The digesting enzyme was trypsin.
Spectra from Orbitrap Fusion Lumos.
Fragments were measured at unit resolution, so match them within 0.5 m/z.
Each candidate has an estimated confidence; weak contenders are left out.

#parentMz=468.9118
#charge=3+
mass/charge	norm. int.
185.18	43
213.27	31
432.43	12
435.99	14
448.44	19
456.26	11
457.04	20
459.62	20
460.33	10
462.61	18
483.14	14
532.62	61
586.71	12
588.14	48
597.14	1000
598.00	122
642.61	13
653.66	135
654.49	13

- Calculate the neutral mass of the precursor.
  1403.714 Da, which is the difference m/z − 1.00728 multiplied by 3.

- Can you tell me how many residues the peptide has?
  Residue count: 13.

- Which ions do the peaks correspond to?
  [(532.62, "y10(2+)"), (597.14, "y11(2+) +E"), (653.66, "y12(2+) +I"), (213.27, "b2 +VI"), (185.18, "a2")]

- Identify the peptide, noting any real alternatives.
  VIEVTGEKGEESK
Certainty: 0.99